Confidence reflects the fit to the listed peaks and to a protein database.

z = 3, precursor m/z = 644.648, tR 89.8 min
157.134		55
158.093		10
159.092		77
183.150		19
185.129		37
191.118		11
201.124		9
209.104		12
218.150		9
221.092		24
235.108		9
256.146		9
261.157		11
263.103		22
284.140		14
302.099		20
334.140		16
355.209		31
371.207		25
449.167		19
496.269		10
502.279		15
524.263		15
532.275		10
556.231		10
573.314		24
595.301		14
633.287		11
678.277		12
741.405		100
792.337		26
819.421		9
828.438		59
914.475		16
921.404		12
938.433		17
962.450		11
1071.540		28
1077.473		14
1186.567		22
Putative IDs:
1) LAFDADLDGWSPAAFHAK	0.99
Mods: none
Chemical formula: C90H126N22O26
Theoretical neutral mass: 1930.9214 Da
Matched intensity: 72%
Cleavages seen: 10 of 17
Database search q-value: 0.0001
Observed mass: 1930.922 Da
Residues the ladder does not order: L1-A2, F3-D6, G9-W10, P12-A13, A17-K18
Labelled peaks: y7 (741.41); imm(W) (159.09); y8 (828.44); a2 (157.13); b2 (185.13); y3 (355.21); y10 (1071.54); y7²⁺ (371.21); y5 (573.31); y11 (1186.57); internal-FD (263.10); internal-DAD (302.10); internal-FDAD (449.17); internal-AFD (334.14); internal-PAAFH (524.26); y4 (502.28); internal-PAAFHA (595.30); internal-HA (209.10); b6 (633.29); y2 (218.15); y2-NH3 (201.12); internal-FD-CO (235.11)

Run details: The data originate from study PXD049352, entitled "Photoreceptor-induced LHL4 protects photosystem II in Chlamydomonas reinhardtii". Species sampled: Chlamydomonas reinhardtii. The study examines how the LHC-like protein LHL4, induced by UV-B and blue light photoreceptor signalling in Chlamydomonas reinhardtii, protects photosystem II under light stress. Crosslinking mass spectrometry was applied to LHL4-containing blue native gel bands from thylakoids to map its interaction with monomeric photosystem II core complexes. Peptides were produced with trypsin as the protease. Note that the instrument was Orbitrap Exploris 480.